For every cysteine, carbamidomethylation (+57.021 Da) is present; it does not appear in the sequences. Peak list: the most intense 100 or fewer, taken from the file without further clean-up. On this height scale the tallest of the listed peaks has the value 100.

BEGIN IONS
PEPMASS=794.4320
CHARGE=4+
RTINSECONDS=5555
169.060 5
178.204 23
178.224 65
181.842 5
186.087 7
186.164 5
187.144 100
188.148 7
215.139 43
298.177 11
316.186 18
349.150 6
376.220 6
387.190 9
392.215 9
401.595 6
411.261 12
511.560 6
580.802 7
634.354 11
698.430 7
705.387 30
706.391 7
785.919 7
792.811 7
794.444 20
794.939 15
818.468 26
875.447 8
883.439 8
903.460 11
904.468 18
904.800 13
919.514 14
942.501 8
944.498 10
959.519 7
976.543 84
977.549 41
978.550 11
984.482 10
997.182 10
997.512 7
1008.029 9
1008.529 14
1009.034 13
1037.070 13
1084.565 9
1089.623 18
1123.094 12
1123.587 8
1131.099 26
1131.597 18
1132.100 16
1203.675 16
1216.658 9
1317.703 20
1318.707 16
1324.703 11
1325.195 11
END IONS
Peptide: TLTIVDTGIGMTK[GG]ADLINNLGTIAK[GG]SGTK [very low, 15%]; TLTLVDTGIGMTK[GG]ADLINNLGTIAK[GG]SGTK [very low, 15%]; none of these [moderate, 70%]
Neutral mass: 3173.699 Da
Assigned peaks (first sequence): 187.14 (a2) | 188.15 (a2 isotope) | 215.14 (b2) | 298.18 (b3-H2O) | 316.19 (b3) | 392.22 (y4) | 411.26 (b4-H2O) | 634.35 (y5) | 705.39 (y6) | 706.39 (y6 isotope) | 818.47 (y7) | 919.51 (y8) | 959.52 (y9-NH3) | 976.54 (y9) | 977.55 (y9 isotope) | 978.55 (y9 2nd isotope) | 1037.07 (y18(2+)) | 1084.57 (b11-H2O) | 1089.62 (y10) | 1131.10 (y20(2+)) | 1131.60 (y20(2+) isotope) | 1132.10 (y20(2+) 2nd isotope) | 1203.68 (y11) | 1317.70 (y12) | 1318.71 (y12 isotope)

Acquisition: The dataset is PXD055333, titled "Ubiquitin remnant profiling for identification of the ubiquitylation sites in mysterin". This sample is of Homo sapiens origin. Conditions of this sample: strain: HEK293T; material: cells; genotype: mysterin RZ finger mutant (H4509A) overexpression; extract: K-ε-GG ubiquitin remnant peptide enrichment. The peptides come from proteins digested with trypsin. The spectra come from Orbitrap Fusion Lumos, and fragmentation was by HCD.